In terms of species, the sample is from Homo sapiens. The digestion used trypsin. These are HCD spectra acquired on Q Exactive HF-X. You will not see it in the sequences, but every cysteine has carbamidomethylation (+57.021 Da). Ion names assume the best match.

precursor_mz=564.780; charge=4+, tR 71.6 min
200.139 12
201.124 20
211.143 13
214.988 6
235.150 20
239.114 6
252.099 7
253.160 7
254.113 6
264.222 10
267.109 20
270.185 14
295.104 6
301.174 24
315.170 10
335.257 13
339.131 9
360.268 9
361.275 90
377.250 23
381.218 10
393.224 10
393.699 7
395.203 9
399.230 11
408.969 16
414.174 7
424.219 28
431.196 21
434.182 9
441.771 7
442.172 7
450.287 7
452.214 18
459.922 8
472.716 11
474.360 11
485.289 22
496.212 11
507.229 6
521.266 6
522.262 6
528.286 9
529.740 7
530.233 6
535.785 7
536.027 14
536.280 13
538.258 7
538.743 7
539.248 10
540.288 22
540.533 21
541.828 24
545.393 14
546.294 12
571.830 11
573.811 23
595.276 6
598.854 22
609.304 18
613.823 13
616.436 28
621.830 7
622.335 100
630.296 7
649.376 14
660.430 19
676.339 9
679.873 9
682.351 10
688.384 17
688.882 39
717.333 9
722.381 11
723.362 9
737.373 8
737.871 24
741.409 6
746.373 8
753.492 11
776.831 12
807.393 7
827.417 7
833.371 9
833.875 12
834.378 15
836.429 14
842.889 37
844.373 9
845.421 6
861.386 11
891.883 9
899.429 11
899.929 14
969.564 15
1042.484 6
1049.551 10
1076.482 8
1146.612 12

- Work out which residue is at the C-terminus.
  Lysine, written K.

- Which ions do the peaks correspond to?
  y2 264.222 | y3 361.275 | y4 474.360 | y5 545.393 | y6 616.436 | y7 753.492 | y7 2+ 377.250 | y8 2+ 441.771 | y9 969.564 | y9 2+ 485.289 | y10 2+ 541.828 | y11 2+ 598.854 | y12 2+ 649.376 | b2 270.185 | b3 399.230 | b4 546.294 | b15 2+ 891.883 | y14-H3PO4 2+ 741.409 | b2-NH3 253.160 | b3-H2O 381.218 | b4-H2O 528.286 | b7-H3PO4 861.386 | b7-H3PO4 2+ 431.196 | b9-H3PO4 1076.482 | b9-H3PO4 2+ 538.743 | b10-H3PO4 2+ 595.276 | b15-H3PO4 2+ 842.889 | b16-H3PO4 2+ 899.429 | precursor-H3PO4 4+ 540.288 | HAAI internal 393.224 | b16-H3PO4 2+ isotope 899.929

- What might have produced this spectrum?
  #1 K[+4.0251]HEFMS[+79.9663]DTNLSEHAAIPLK[+4.0251], probability 0.98